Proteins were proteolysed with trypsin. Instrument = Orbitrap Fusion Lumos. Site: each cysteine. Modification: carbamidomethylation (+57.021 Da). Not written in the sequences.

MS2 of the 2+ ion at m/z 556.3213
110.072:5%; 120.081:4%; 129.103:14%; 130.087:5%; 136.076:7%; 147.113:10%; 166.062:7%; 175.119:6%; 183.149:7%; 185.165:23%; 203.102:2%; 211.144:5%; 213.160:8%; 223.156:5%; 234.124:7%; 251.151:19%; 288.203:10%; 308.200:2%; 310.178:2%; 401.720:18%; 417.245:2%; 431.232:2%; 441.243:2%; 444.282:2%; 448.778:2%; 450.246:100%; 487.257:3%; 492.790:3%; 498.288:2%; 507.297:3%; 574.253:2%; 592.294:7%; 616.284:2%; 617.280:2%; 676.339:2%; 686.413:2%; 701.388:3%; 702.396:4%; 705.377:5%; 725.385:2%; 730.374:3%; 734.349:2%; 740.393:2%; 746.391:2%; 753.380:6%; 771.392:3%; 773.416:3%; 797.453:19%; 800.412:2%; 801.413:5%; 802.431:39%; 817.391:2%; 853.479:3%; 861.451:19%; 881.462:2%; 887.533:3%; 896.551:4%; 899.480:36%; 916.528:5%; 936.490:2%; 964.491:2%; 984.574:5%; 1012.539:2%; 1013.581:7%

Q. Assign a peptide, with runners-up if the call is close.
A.
#1 VLPPLSQTEK | confident

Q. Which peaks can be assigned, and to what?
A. 147.113 y1; 592.294 y5; 705.377 y6; 802.431 y7; 401.720 y7(2+); 899.480 y8; 450.246 y8(2+); 213.160 b2; 129.103 y1-H2O; 130.087 y1-NH3; 441.243 y8-H2O(2+); 185.165 a2; 183.149 internal LP-CO; 211.144 internal LP; 308.200 internal LPP

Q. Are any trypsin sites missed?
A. Count: 0.

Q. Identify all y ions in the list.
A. y1, y5, y6, y7 and y8.

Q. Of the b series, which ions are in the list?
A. b2.